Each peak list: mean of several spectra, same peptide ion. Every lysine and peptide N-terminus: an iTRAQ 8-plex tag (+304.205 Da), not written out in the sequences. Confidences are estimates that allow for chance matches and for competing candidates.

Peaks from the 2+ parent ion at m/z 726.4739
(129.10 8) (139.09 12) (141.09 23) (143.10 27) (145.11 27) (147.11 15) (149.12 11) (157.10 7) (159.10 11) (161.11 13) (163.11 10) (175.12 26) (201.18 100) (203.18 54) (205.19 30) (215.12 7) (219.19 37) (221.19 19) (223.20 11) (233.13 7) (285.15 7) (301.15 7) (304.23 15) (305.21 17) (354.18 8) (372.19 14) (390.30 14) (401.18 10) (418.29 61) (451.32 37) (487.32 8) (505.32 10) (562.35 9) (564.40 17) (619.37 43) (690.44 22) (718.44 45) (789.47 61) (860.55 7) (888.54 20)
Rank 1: LSGGVAVIK
Match confidence: 0.50
Could also be: LSGGVAVLK (confidence 0.50)
Mass alone cannot separate the I and L versions.
Peak labels, assuming the first:
ion	m/z
y1+	451.32
y2+	564.40
b1+	418.29
b2+	505.32
b3+	562.35
b4+	619.37
b5+	718.44
b6+	789.47
b7+	888.54
b2-H2O+	487.32
a1+	390.30
a5+	690.44
a7+	860.55
GGVA internal	285.15
SGGV internal	301.15
whole tag	305.21

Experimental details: Source species: Arabidopsis thaliana. The technique used to fragment the peptides was HCD.